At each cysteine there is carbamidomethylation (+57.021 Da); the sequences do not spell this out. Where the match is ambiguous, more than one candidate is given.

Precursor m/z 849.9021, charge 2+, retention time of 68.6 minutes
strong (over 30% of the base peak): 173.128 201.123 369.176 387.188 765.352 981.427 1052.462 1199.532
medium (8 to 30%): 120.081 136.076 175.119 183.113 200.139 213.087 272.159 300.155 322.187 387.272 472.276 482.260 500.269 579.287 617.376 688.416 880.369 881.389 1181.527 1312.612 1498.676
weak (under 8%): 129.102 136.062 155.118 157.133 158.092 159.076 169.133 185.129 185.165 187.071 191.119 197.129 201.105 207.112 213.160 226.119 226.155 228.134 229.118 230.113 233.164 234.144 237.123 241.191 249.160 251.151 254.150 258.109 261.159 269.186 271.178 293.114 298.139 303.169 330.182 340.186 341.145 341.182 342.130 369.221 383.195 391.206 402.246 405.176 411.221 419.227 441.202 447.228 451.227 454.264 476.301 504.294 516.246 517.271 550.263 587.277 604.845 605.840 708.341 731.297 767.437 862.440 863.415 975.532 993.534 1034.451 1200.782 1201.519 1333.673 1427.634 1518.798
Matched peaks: 175.119 is y1 +R, 322.187 is y2 +F, 451.227 is y3 +E, 579.287 is y4 +Q, 708.341 is y5 +E, 765.352 is y6 +G, 880.369 is y7 +D, 981.427 is y8 +T, 1052.462 is y9 +A, 1199.532 is y10 +F, 1312.612 is y11 +I, 1427.634 is y12 +D, 1498.676 is y13 +A, 201.123 is b2 +SI, 272.159 is b3 +A, 387.188 is b4 +D, 500.269 is b5 +I, 158.092 is y1-NH3, 1034.451 is y9-H2O, 1181.527 is y10-H2O, 183.113 is b2-H2O, 254.150 is b3-H2O, 369.176 is b4-H2O, 482.260 is b5-H2O, 173.128 is a2, 472.276 is a5, 157.133 is int(IA-CO), 159.076 is int(AD-CO), 185.129 is int(IA), 187.071 is int(AD), 229.118 is int(DI), 230.113 is int(EQ-CO), 233.164 is int(IF-CO), 258.109 is int(EQ), 261.159 is int(IF), 300.155 is int(IAD), 405.176 is int(QEF), 447.228 is int(ADIF), 120.081 is imm. F
ID: SIADIFATDGEQEFR
Conf.: 99%
Theoretical neutral mass: 1697.7897 Da; Mass error: -0.0 ppm; Explained intensity: 78%; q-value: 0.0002; Protein match: Shikimate kinase (aroK, P9WPY3); Protein positions: 44-58; Observed mass: 1697.790 Da; Order not fixed by the main ion series: S1-I2

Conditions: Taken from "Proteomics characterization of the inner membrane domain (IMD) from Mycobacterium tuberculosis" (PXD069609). Source organism: Mycobacterium tuberculosis TBR27. Experimental condition: material: inner membrane domain fraction; medium: Middlebrook 7H9 with OADC. Protein digestion was performed with trypsin. Instrument of acquisition: Q Exactive.